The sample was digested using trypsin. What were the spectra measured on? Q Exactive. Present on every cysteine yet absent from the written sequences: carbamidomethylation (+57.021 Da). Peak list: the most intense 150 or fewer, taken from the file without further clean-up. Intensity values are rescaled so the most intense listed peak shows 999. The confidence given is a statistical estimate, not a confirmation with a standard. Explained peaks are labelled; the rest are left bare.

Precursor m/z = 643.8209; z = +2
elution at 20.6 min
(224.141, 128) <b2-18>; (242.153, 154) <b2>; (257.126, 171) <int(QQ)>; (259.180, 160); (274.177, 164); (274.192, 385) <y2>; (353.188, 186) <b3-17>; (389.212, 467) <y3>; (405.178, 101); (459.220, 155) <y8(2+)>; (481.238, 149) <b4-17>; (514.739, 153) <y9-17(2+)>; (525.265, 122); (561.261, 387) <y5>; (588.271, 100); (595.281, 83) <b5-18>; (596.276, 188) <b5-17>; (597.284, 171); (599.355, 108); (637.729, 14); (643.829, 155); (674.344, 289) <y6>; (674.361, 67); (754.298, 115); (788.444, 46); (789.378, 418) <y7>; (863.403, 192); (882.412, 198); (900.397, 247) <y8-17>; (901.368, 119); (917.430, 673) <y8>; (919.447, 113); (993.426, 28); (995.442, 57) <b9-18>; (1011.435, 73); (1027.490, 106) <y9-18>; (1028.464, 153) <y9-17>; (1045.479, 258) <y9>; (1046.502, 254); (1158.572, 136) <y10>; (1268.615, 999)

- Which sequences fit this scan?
  QLQQDLGDDVR
Estimated probability: 0.99
Alternatives: none in contention

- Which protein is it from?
  Uncharacterized protein (CHLRE_12g541950v5, A0A2K3D6U2), residues 216 to 226.

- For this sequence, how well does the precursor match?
  Calculated m/z 643.8204 implies an error of +0.8 ppm.

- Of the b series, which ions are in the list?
  b2.